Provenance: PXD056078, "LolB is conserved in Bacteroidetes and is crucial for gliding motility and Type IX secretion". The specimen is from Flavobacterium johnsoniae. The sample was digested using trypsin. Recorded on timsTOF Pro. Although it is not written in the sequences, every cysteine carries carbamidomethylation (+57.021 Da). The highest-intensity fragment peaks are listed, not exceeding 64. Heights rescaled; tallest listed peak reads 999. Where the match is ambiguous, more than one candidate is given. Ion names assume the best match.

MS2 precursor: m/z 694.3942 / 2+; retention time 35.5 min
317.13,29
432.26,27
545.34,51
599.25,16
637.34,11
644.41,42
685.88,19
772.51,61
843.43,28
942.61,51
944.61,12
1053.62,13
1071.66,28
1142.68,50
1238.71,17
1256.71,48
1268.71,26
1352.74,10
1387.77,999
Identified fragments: {"317.13": "b3", "432.26": "y4", "545.34": "y5", "599.25": "b6-NH3", "644.41": "y6", "685.88": "p-NH3++", "772.51": "y7", "843.43": "b8", "942.61": "y9", "1053.62": "y10-H2O", "1071.66": "y10", "1142.68": "y11", "1238.71": "y12-H2O", "1256.71": "y12", "1387.77": "p"}
ID: MNAEGIKVLISGR
Certainty: 0.99
PTMs: none | Chemical formula: C59H106N18O18S | Monoisotopic mass: 1386.7653 Da | Precursor mass error: +6.1 ppm | Explained intensity: 96% | Bond coverage: 8 of 12 | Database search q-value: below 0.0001 | Protein match: Small ribosomal subunit protein uS3 (rpsC, A5FMZ4) | Residues: 143-155 | Neutral mass: 1386.774 Da | Order not shown by the fragments: G5-I6, I10-R13